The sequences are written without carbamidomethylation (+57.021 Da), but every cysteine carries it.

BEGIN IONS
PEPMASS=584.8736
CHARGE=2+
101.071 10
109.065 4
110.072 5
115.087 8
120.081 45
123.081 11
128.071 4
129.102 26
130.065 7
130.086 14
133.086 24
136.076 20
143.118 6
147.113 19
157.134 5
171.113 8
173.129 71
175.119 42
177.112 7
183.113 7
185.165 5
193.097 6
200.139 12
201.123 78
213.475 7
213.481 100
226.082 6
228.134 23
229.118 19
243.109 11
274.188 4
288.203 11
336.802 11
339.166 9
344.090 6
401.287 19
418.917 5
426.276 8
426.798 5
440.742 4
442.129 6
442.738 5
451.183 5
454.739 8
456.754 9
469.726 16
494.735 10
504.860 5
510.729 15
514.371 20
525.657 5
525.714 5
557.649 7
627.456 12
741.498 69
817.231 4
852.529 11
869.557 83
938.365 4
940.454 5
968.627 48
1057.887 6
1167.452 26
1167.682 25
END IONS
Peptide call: SLVQNLLLIR (secure, 99%)
Modified residues: none; Mass error: -1.1 ppm; Explained intensity: 48%; Residues the ladder does not order: S1-L2
Identified fragments:
101.071: imm Q
173.129: a2
175.119: y1
183.113: b2-H2O
200.139: int VQ-CO
201.123: b2
228.134: int VQ
243.109: int QN
288.203: y2
401.287: y3
514.371: y4
627.456: y5
741.498: y6
852.529: y7-NH3
869.557: y7
968.627: y8

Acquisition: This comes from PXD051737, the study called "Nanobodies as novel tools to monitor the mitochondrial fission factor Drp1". Source species: Homo sapiens. Recorded for this sample: strain: HEK293; material: cell lysate pull-down (bound fraction); extract: nanotrap immunoprecipitation. Digest: trypsin. The mass spectrometer used for acquisition was Q Exactive HF. Fragments with a clear isotope pattern were recalculated as singly charged ions.